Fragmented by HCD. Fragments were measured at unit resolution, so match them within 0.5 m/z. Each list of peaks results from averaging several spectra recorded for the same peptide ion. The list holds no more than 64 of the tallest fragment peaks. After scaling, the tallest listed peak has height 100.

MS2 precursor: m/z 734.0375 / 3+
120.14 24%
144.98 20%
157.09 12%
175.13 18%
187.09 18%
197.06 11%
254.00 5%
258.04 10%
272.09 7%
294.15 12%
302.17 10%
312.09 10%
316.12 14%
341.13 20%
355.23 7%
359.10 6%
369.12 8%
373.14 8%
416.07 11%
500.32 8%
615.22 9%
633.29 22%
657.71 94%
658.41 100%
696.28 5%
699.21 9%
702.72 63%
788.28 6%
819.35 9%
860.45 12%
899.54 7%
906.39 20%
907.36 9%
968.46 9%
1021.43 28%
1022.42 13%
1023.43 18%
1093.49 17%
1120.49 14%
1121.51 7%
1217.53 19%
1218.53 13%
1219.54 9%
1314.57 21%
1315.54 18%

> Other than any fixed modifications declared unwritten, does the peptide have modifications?
Modifications to report: none.

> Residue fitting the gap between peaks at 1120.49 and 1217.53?
Taking the difference yields 97.04, in agreement with proline (P), residue mass 97.05.

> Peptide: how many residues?
21 residues.

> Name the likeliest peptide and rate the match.
DLSIAESAVPPVDSSVETEVR - very strong

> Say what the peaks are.
157.09 -> y(1)-H2O, 175.13 -> y(1), 316.12 -> b(3), 359.10 -> b(7)++, 500.32 -> b(5), 615.22 -> y(5)-H2O, 633.29 -> y(5), 657.71 -> y(12)++, 819.35 -> y(7), 899.54 -> b(18)++, 906.39 -> y(8), 907.36 -> y(8) M+1, 1021.43 -> y(9), 1022.42 -> y(9) M+1, 1120.49 -> y(10), 1121.51 -> y(10) M+1, 1217.53 -> y(11), 1218.53 -> y(11) M+1, 1314.57 -> y(12), 1315.54 -> y(12) M+1

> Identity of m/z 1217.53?
The peak at m/z 1217.53 is the ion y(11), which here means the last 11 residues (PVDSSVETEVR), charge 1+.

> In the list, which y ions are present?
y1, y5, y7, y8, y9, y10, y11 and y12.